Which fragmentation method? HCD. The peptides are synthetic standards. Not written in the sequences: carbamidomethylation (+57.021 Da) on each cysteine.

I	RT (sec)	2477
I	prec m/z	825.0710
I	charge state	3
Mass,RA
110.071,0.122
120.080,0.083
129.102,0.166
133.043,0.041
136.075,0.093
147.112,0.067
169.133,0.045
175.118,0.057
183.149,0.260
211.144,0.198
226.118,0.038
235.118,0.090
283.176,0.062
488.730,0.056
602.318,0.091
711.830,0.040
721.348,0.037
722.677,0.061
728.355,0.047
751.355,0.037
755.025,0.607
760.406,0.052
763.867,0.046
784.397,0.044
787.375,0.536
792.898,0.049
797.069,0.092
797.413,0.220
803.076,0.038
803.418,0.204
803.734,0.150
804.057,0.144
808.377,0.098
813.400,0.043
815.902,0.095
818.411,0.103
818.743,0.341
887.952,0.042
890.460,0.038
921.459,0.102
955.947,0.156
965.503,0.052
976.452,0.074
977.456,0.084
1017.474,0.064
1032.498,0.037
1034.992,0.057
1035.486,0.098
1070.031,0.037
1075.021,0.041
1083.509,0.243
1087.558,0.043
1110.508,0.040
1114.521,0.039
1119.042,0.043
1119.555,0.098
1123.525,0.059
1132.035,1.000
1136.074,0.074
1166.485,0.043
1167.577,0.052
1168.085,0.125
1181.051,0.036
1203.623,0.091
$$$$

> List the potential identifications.
LPPPSAPASEYCPGKLSWGTMAR (confidence 0.99)

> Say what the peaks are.
- y1, 175.12
- y6, 721.35
- y7, 808.38
- y8, 921.46
- y11, 1203.62
- y11²⁺, 602.32
- y13²⁺, 763.87
- y17²⁺, 955.95
- y19²⁺, 1034.99
- y20²⁺, 1083.51
- y20³⁺, 722.68
- y21²⁺, 1132.04
- y21³⁺, 755.03
- y22³⁺, 787.38
- b2, 211.14
- b21²⁺, 1114.52
- y21-NH3²⁺, 1123.53
- a2, 183.15
- int. PGK, 283.18
- imm C(cam), 133.04
- imm Y, 136.08
- y19²⁺ M+1, 1035.49